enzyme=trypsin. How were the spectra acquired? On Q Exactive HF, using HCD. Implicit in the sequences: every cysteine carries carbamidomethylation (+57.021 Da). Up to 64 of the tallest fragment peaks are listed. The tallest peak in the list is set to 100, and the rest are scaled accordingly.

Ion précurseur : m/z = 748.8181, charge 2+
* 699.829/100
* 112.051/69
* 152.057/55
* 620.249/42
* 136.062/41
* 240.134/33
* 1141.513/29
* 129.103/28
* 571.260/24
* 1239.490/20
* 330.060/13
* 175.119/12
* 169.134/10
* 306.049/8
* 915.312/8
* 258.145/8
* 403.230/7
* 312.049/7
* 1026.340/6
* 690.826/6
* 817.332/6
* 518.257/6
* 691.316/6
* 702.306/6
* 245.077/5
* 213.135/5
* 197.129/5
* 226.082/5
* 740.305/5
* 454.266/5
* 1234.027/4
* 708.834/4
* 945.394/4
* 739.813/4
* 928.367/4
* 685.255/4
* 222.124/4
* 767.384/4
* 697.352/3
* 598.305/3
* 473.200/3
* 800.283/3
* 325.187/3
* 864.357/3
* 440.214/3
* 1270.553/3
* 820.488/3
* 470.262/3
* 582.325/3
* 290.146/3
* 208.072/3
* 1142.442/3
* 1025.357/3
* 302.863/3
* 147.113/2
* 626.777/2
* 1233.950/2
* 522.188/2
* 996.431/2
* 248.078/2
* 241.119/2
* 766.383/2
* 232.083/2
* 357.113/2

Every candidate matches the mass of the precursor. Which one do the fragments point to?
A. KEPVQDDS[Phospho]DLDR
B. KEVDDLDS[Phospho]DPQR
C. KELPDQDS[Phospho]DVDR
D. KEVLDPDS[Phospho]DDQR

The answer is A, KEPVQDDS[Phospho]DLDR. Totals of matched b and y ions: 15 for A, 4 for B, 5 for C and 4 for D.

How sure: 0.99
Peak assignments: 699.829: p-H3PO4++; 620.249: y10++; 240.134: b2-H2O; 1141.513: y10-H3PO4; 571.260: y10-H3PO4++; 1239.490: y10; 175.119: y1; 169.134: int. PV-CO; 915.312: y7; 258.145: b2; 403.230: y3; 1026.340: y8-NH3; 817.332: y7-H3PO4; 518.257: y4; 702.306: y6-H3PO4; 197.129: int. PV; 740.305: p-NH3++; 454.266: b4; 945.394: y8-H3PO4; 739.813: p-H2O++; 685.255: y5; 697.352: b6; 473.200: y8-H3PO4++; 800.283: y6; 325.187: int. PVQ; 440.214: int. PVQD; 1270.553: y11-H3PO4; 582.325: b5; 290.146: y2; 1142.442: y9; 1025.357: y8-H2O; 522.188: y8++; 996.431: b9-H3PO4; 241.119: b2-NH3